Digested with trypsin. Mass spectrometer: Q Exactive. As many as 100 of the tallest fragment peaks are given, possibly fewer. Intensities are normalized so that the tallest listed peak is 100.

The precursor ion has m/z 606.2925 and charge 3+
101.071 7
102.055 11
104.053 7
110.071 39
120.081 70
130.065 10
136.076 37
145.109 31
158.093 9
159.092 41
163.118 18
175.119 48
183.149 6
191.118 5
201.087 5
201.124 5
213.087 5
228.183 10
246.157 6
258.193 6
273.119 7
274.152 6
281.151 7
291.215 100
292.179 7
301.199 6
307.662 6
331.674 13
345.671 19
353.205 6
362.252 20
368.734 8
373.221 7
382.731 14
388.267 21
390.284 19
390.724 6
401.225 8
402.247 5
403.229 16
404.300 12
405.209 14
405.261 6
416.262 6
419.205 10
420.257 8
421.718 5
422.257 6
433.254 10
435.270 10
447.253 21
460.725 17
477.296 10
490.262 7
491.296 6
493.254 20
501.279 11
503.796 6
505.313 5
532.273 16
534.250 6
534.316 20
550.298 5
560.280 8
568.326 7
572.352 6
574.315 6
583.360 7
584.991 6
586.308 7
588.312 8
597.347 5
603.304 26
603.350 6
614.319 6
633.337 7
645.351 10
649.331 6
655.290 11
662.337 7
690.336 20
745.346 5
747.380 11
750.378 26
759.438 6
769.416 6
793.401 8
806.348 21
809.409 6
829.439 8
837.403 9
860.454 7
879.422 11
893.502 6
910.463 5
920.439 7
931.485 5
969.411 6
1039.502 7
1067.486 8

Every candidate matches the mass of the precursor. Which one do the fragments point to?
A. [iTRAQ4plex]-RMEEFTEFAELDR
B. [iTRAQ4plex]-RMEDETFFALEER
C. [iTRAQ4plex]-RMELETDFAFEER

(A)

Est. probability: 99%
Explained peaks:
| m/z | ion |
|---|---|
| 102.055 | immonium E |
| 104.053 | immonium M |
| 120.081 | immonium F |
| 145.109 | cleaved tag |
| 158.093 | y1-NH3 |
| 175.119 | y1 |
| 273.119 | y2-NH3 |
| 281.151 | b3^2+ |
| 345.671 | b4^2+ |
| 403.229 | y3 |
| 419.205 | b5^2+ |
| 460.725 | b6-H2O^2+ |
| 532.273 | y4 |
| 534.250 | b7^2+ |
| 603.304 | y5 |
| 662.337 | a4 |
| 690.336 | b4 |
| 750.378 | y6 |
| 809.409 | a5 |
| 837.403 | b5 |
| 879.422 | y7 |
| 920.439 | b6-H2O |
| 1039.502 | a7 |
| 1067.486 | b7 |